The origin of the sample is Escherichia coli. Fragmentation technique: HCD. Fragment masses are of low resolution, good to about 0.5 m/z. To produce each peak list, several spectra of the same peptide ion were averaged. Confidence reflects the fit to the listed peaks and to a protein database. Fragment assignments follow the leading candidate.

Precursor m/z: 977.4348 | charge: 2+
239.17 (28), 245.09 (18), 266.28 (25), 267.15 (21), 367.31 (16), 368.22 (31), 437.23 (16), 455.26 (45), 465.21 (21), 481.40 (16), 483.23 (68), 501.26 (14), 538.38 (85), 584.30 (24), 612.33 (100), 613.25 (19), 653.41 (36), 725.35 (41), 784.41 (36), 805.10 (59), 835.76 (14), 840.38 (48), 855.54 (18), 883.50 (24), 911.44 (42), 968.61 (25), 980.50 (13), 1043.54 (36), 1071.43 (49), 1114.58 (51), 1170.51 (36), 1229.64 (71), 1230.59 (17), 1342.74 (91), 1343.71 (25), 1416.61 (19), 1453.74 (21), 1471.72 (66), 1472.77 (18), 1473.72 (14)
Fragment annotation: 245.09 (b2), 266.28 (y2), 367.31 (y3), 455.26 (a4), 465.21 (b4-H2O), 481.40 (y4), 483.23 (b4), 538.38 (y5), 584.30 (a5), 612.33 (b5), 613.25 (b5 isotope), 653.41 (y6), 725.35 (b6), 784.41 (y7), 805.10 (y14++), 840.38 (b7), 855.54 (y15++), 883.50 (y8), 911.44 (b8), 968.61 (precursor-H2O++), 1043.54 (y9), 1071.43 (b9), 1114.58 (y10), 1170.51 (b10), 1229.64 (y11), 1230.59 (y11 isotope), 1342.74 (y12), 1343.71 (y12 isotope), 1416.61 (b12), 1453.74 (y13-H2O), 1471.72 (y13), 1472.77 (y13 isotope)
ID: DETHELDAC[+57.0215]VMDGNTL[+6.0201]K, probability 0.99
Modifications: carbamidomethylation on C9 and a heavy SILAC label on L16
Chemical formula: C72[13C]6H126N22O32S2
Matched intensity: 89%
Taxon: Escherichia coli
Residues the ladder does not order: D1-E2, L16-K17